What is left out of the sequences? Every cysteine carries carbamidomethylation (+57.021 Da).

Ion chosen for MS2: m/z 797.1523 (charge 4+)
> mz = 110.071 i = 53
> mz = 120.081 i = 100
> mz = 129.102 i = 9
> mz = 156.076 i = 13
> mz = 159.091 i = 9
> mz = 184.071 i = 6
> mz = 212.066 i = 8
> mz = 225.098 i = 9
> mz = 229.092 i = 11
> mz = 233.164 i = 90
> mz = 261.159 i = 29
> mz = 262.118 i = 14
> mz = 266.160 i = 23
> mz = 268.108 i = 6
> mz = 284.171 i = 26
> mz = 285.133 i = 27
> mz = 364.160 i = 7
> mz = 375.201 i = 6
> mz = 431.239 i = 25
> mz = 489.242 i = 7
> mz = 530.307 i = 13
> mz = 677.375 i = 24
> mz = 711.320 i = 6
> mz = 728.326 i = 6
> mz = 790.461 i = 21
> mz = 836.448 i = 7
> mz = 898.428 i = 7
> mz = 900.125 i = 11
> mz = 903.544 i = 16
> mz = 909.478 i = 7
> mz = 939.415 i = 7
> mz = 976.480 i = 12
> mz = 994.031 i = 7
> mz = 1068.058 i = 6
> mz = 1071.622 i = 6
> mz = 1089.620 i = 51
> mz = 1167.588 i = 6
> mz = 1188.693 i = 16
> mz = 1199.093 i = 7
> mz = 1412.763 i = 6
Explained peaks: immonium H at 110.071, immonium F at 120.081, y1-18 at 129.102, immonium W at 159.091, internal HS at 225.098, internal NN at 229.092, a2 at 233.164, b2 at 261.159, internal FN at 262.118, y2-18 at 266.160, y2 at 284.171, internal FH at 285.133, internal PEH at 364.160, b3 at 375.201, y3 at 431.239, b4 at 489.242, y4 at 530.307, y5 at 677.375, y6 at 790.461, y7 at 903.544, y16(2+) at 994.031, y8 at 1089.620, y9 at 1188.693
Top hit: IFNNPEHSLM[+15.9949]GLEQFSHVWILFVFHK (0.99)
Monoisotopic mass: 3184.5957 Da
Share of listed intensity explained: 82%
Bonds covered: 12 of 25
Source protein: tRNA (adenine(37)-N6)-methyltransferase (TRMO, Q9BU70)
Location: 66-91
Species: Homo sapiens
Order not shown by the fragments: I1-F2, P5-M10, G11-H17, H25-K26

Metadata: The biological material was derived from Homo sapiens. Digestion protease: trypsin. The fragments were produced by HCD.